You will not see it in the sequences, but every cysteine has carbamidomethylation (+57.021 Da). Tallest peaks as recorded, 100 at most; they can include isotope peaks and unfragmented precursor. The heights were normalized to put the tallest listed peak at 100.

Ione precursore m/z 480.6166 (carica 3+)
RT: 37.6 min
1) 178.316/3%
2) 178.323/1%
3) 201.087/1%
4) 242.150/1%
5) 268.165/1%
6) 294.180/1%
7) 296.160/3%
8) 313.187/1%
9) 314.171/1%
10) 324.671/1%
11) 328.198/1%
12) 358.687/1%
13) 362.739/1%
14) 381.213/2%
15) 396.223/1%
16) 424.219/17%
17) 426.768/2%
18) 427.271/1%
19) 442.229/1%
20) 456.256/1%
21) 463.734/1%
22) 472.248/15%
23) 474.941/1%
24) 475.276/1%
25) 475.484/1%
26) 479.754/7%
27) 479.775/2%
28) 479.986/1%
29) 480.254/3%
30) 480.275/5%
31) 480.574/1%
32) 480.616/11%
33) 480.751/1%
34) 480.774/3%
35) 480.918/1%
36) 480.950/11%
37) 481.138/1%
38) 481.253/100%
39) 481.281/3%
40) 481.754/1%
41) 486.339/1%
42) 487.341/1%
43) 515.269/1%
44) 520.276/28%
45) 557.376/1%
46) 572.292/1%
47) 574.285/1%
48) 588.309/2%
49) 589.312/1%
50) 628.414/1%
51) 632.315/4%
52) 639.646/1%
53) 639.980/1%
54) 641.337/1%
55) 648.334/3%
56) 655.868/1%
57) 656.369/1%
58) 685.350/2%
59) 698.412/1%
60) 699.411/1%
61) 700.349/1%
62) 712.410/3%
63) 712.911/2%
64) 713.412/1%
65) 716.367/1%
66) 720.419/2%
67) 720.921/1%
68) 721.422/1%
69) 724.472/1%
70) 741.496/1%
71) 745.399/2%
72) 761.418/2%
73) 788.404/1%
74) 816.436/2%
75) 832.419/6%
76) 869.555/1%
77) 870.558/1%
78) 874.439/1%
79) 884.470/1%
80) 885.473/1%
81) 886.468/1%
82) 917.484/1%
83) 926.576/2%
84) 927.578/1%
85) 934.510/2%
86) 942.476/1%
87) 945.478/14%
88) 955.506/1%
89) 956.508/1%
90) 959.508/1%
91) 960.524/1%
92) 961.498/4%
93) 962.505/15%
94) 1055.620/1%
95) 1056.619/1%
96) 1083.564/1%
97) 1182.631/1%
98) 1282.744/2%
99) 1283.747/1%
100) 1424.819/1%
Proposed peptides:
1. LKVQAAIQGEQVR [90%]
PTMs: none | Calculated monoisotopic mass: 1438.8256 Da | Precursor mass error: +1.6 ppm | Backbone bonds with an ion: 11 of 12 | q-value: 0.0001 | Precursor neutral mass: 1438.828 Da
Interpreted peaks:
y6++ 358.687
b7++ 362.739
b8++ 426.768
b8++ iso1 427.271
precursor-NH3+++ 474.941
precursor-NH3+++ iso1 475.276
precursor+++ 480.616
c4 486.339
c4 iso1 487.341
z4 515.269
c5 557.376
z5 572.292
y5 588.309
y5 iso1 589.312
c6 628.414
z12++ 655.868
z12++ iso1 656.369
y6 716.367
precursor++ 720.419
precursor++ iso1 720.921
precursor++ iso2 721.422
b7 724.472
c7 741.496
c8 869.555
c8 iso1 870.558
z8 884.470
z8+H 885.473
c9 926.576
c9 iso1 927.578
z9 955.506
z9+H 956.508
c10 1055.620
c10 iso1 1056.619
z10 1083.564
z11 1182.631
c12 1282.744
c12 iso1 1283.747

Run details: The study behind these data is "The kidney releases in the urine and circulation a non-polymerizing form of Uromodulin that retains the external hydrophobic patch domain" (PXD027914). Conditions of this sample: organism: Homo sapiens; method: Orbitrap Fusion Lumos, trypsin digest, EThcD. The proteins were cleaved with trypsin. Precursors were fragmented using EThcD.